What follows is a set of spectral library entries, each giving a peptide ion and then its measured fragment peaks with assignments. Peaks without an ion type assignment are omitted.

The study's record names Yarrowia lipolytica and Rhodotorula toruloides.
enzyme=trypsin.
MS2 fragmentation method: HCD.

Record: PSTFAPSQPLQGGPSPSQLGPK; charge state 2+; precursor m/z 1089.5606
120.080=2 = immonium F
157.097=2 = a2
167.081=2 = b2-H2O
185.091=6 = b2
221.128=2 = int TF-CO
244.165=5 = y2
249.124=2 = int TF
268.128=13 = b3-H2O
286.139=7 = b3
295.139=8 = int PSQ-H2O
301.186=14 = y3
313.150=11 = int PSQ
316.165=3 = int FAP
320.159=2 = int TFA
339.204=4 = int QPL
384.187=2 = int APSQ
405.213=8 = a4
407.192=2 = int STFA
414.269=5 = y4
415.198=7 = b4-H2O
433.207=11 = b4
476.250=15 = a5
486.234=11 = b5-H2O
504.245=28 = b5
542.329=4 = y5
573.307=2 = a6
601.300=3 = b6
651.345=3 = int PSQPLQ
670.316=2 = b7-H2O
681.875=8 = y14++
726.414=18 = y7
736.902=2 = y15-H2O++
745.904=3 = y15++
788.394=3 = a8
798.376=11 = b8-H2O
799.360=2 = b8-NH3
816.388=18 = b8
828.938=3 = y17-H2O++
829.428=6 = y17-NH3++
837.943=49 = y17++
864.956=2 = y18-NH3++
873.463=20 = y18++
910.497=15 = y9
967.519=15 = y10
988.512=2 = y20-H2O++
1024.540=44 = y11
1026.530=6 = b10
1080.559=7 = prec-H2O++
1135.574=9 = y12-NH3
1152.600=13 = y12
1154.582=8 = b11
1211.614=3 = b12
1265.698=4 = y13
1345.707=5 = y14-NH3
1362.737=100 = y14
1473.769=6 = y15-NH3
1490.789=4 = y15
1577.823=6 = y16
1657.861=3 = y17-NH3
1674.879=75 = y17
1728.903=2 = y18-NH3
1745.918=9 = y18
1877.948=3 = b19
1934.966=2 = b20
Assignment confidence: very high, 99%

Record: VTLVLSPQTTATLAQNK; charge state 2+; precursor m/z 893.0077
173.127=7 = a2
183.111=13 = b2-H2O
201.122=22 = b2
261.154=14 = y2
282.180=7 = int VLS-H2O
296.195=100 = b3-H2O
300.190=7 = int VLS
314.206=58 = b3
385.279=29 = a4
389.212=8 = y3
395.266=8 = b4-H2O
413.274=46 = b4
427.290=21 = int TLVL
460.250=26 = y4
498.365=6 = a5
508.350=9 = b5-H2O
526.358=13 = b5
573.331=7 = y5
595.379=12 = b6-H2O
613.388=7 = b6
674.378=9 = y6
745.414=7 = y7
846.466=6 = y8
947.519=8 = y9
1155.606=10 = y11-NH3
1172.623=63 = y11
1259.659=40 = y12
1372.741=18 = y13
Assignment confidence: very high, 99%

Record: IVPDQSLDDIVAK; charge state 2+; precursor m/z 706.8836
129.101=2 = y1-H2O
147.111=2 = y1
185.092=2 = int PD-CO
185.163=14 = a2
213.085=4 = int PD
213.158=6 = b2
218.148=3 = y2
317.218=2 = y3
341.145=4 = int PDQ
428.177=1 = int PDQS
430.302=2 = y4
485.762=2 = y9-H2O++
494.767=1 = y9++
545.331=2 = y5
591.802=5 = y11-H2O++
592.294=3 = y11-NH3++
600.807=100 = y11++
642.339=2 = y6-H2O
650.339=3 = y12++
660.355=4 = y6
773.438=3 = y7
860.469=9 = y8
971.503=2 = y9-NH3
983.458=2 = b9
988.530=5 = y9
1103.558=7 = y10
1200.609=31 = y11
Assignment confidence: very high, 99%

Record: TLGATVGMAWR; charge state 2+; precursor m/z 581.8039
143.116=2 = int LG-CO
159.090=2 = immonium W
171.112=2 = int LG
173.128=1 = int TV-CO
175.118=5 = y1
183.111=1 = int TV-H2O
187.143=73 = a2
201.122=2 = int TV
212.102=2 = int GAT-H2O
215.138=19 = b2
230.112=2 = int GAT
242.149=6 = int LGA
254.149=2 = b3-H2O
272.159=14 = b3
315.202=3 = a4
325.187=3 = b4-H2O
343.198=6 = b4
361.195=2 = y2
426.236=4 = b5-H2O
432.236=3 = y3
444.244=1 = b5
465.733=4 = y9-H2O++
525.308=2 = b6-H2O
531.283=2 = y10++
563.276=5 = y4
572.795=4 = prec-H2O++
620.297=36 = y5
719.364=17 = y6
802.403=1 = b9
820.412=29 = y7
891.451=9 = y8
930.461=6 = y9-H2O
948.470=100 = y9
Assignment confidence: very high, 99%

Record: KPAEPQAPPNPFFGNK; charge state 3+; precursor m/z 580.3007
120.080=3 = immonium F
129.101=7 = y1-H2O
141.101=2 = int PA-CO
147.112=4 = y1
169.095=2 = int PA
212.102=3 = int PN
226.117=7 = int PQ
226.154=2 = b2
297.154=5 = int PQA
297.191=1 = b3
298.139=3 = int PAE
309.154=8 = int PPN
318.176=3 = y3
326.175=10 = b6++
353.182=2 = b7-NH3++
355.185=8 = y6++
361.694=10 = b7++
401.707=2 = b8-NH3++
408.225=2 = b4-H2O
410.220=7 = b8++
426.232=8 = b4
458.745=2 = b9++
460.734=6 = y8++
465.244=6 = y4
500.746=4 = y9-NH3++
507.253=2 = b10-NH3++
509.260=100 = y9++
515.769=3 = b10++
523.281=2 = b5
544.783=2 = y10++
612.312=4 = y5
633.333=2 = b6-H2O
651.345=17 = b6
694.385=6 = a7
700.343=2 = int PPNPFF
704.368=5 = b7-H2O
705.358=2 = b7-NH3
709.365=31 = y6
722.381=69 = b7
806.374=1 = y7-NH3
823.407=7 = y7
903.429=2 = y8-NH3
920.459=40 = y8
1017.512=24 = y9
1030.527=7 = b10
1088.546=3 = y10
Assignment confidence: very high, 99%

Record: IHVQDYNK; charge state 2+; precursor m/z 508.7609
110.070=11 = immonium H
129.101=20 = y1-H2O
130.085=4 = y1-NH3
136.074=5 = immonium Y
147.111=8 = y1
209.139=3 = int HV-CO
223.154=12 = a2
228.133=3 = int VQ
237.134=5 = int HV
244.130=3 = y2-NH3
251.149=63 = b2
261.154=10 = y2
343.161=3 = int VQD
350.217=20 = b3
424.217=18 = y3
443.213=2 = y7-H2O++
443.704=3 = y7-NH3++
452.218=100 = y7++
478.276=3 = b4
480.218=5 = int HVQD
499.754=4 = prec-H2O++
500.246=4 = prec-NH3++
521.197=2 = int QDYN
539.243=7 = y4
593.302=12 = b5
649.292=3 = y5-H2O
650.277=6 = y5-NH3
667.303=20 = y5
748.353=2 = y6-H2O
749.338=3 = y6-NH3
756.367=7 = b6
766.371=90 = y6
870.406=4 = b7
903.426=8 = y7
Assignment confidence: very high, 99%